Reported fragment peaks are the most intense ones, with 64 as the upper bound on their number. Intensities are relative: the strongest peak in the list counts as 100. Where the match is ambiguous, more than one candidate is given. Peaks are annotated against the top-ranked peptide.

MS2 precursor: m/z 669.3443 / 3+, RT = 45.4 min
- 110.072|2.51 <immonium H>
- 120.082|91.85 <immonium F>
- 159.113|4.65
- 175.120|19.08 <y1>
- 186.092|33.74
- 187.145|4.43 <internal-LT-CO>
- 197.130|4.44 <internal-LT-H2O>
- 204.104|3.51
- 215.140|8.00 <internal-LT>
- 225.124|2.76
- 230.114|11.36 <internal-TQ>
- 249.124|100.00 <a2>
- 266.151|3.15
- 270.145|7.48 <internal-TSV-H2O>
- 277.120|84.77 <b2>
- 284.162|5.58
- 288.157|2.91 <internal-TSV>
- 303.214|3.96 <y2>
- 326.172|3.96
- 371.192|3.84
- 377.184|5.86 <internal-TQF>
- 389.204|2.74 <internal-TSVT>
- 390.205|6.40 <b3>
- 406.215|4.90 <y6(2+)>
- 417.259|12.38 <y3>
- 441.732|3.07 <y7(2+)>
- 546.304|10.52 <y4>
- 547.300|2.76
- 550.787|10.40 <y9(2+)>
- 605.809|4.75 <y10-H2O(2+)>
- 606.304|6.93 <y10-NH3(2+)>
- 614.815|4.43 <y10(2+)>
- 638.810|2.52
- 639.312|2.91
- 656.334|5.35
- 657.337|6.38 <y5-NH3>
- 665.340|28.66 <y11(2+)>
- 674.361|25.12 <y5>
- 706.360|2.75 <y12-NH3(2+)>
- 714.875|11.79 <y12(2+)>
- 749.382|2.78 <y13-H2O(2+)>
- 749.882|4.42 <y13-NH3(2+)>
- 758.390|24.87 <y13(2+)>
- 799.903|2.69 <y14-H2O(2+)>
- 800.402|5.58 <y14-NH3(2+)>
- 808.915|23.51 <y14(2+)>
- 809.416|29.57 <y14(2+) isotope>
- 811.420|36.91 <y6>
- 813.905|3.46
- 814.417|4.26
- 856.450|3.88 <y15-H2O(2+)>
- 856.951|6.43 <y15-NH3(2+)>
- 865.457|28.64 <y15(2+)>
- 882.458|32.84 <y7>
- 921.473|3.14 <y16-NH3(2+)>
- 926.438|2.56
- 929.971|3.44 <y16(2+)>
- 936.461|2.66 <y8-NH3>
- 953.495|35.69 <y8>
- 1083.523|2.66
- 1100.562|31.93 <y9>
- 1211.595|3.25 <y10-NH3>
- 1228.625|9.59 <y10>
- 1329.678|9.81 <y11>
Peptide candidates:
1. FELTSVTQFAAHQENKR 99%
Modifications: none
Calculated mass: 2005.0017 Da
Precursor mass error: +4.6 ppm
Matched intensity: 90%
From protein: DCC-interacting protein 13-beta (APPL2, Q8NEU8)
Protein's organism: Homo sapiens

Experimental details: This one is from Homo sapiens. Fragmentation method: HCD.